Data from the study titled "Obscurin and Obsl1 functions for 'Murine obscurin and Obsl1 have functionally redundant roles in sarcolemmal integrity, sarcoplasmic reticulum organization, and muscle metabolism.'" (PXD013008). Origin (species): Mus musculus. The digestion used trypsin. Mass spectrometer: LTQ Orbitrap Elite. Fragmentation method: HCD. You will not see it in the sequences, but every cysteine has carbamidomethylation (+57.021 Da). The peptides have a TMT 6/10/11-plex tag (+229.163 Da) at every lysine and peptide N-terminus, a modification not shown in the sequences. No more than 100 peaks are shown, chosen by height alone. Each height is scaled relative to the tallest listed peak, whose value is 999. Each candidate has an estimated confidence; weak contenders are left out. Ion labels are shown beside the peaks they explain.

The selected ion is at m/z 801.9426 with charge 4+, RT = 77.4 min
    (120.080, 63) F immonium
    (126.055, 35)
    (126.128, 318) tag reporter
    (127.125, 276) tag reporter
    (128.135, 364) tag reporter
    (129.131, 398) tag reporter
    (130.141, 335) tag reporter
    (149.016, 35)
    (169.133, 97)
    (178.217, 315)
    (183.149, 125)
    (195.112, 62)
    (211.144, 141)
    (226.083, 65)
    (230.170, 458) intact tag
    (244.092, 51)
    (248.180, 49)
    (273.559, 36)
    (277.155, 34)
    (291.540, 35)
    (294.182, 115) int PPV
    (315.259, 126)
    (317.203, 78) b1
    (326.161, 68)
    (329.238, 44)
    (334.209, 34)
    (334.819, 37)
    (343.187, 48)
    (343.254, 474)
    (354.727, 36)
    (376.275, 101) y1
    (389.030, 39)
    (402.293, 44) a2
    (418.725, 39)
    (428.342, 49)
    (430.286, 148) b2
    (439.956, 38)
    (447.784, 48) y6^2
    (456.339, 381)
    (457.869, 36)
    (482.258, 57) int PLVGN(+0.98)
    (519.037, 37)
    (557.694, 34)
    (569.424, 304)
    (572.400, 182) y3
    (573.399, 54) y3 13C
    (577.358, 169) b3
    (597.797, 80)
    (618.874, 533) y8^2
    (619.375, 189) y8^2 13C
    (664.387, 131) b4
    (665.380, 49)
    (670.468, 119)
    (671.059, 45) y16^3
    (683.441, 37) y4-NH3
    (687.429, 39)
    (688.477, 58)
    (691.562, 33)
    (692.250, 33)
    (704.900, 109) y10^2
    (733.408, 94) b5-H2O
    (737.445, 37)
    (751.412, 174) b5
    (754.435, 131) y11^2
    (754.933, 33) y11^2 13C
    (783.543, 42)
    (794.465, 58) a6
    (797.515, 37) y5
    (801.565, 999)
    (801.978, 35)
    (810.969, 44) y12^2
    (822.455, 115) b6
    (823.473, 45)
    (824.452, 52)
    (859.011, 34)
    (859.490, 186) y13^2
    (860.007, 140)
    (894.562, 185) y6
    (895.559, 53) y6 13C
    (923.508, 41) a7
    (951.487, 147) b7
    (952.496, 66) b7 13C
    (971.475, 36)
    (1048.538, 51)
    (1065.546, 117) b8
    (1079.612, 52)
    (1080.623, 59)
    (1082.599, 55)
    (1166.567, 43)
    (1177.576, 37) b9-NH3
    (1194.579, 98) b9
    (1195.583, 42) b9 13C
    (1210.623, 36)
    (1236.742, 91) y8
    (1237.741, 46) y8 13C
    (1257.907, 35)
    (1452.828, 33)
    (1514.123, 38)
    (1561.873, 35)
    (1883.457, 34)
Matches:
#1 SLFSSAENEPPVPLVGN(+0.98)WRPPQPVK (0.99)
Molecular formula: C142[13C]8H232N34[15N]2O41; Protein: Carbonic anhydrase 3 (Ca3, P16015); Neutral mass: 3203.741 Da; Order not shown by the fragments: P10-V12, G16-N17, W18-R19, P21-Q22, P23-V24